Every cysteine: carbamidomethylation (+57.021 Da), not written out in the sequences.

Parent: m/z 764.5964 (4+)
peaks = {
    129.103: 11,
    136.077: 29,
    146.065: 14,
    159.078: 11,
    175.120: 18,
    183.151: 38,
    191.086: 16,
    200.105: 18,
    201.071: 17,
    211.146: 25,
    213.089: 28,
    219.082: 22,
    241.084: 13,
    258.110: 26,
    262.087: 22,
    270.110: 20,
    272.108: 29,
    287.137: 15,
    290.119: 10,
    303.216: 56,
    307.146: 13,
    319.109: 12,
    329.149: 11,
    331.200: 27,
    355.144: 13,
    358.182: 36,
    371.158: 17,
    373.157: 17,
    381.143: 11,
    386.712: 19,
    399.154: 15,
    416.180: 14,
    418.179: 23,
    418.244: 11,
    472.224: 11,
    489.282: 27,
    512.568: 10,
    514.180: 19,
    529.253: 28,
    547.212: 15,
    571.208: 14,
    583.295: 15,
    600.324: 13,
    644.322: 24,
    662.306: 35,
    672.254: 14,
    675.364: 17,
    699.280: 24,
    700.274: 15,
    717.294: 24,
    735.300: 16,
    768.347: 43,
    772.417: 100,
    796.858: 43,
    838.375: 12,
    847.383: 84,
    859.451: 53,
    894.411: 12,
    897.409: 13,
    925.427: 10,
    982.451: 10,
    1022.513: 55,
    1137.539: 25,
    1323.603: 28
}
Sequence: MSAQESTPIM(+15.99)NGVTGPDGEDYSPWADRK
How sure: 99%
Not ruled out: none found
PTMs: oxidation on M10 | Molecular formula: C128H195N35O48S2 | Error: +7.5 ppm | Share of listed intensity explained: 81% | Protein match: BAR/IMD domain-containing adapter protein 2 (BAIAP2, Q9UQB8) | Species: Homo sapiens
Ion assignments: y2+ 303.216; y3+ 418.244; y4+ 489.282; y5+ 675.364; y6+ 772.417; y6++ 386.712; y7+ 859.451; y8+ 1022.513; y9+ 1137.539; y11+ 1323.603; y11++ 662.306; y13++ 768.347; y13+++ 512.568; y14++ 796.858; y15++ 847.383; y17++ 925.427; y18++ 982.451; b2+ 219.082; b3+ 290.119; b4+ 418.179; b7+ 735.300; y1-H2O+ 129.103; y15-H2O++ 838.375; b2-H2O+ 201.071; b3-H2O+ 272.108; b7-H2O+ 717.294; a2+ 191.086; internal SA 159.078; internal PI-CO 183.151; internal AQ 200.105; internal PI 211.146; internal PD 213.089; internal QE 258.110; internal M(+15.99)N 262.087; internal GPD 270.110; internal SAQ 287.137; internal M(+15.99)NG 319.109; internal AQE 329.149; internal PIM(+15.99) 358.182; internal TGPD 371.158; internal PDGE 399.154; internal SAQE 416.180; internal PIM(+15.99)N 472.224; internal PDGED 514.180; internal WADR 529.253; immonium Y 136.077

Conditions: Organism(s): Homo sapiens. Digest: trypsin. Fragmentation: HCD.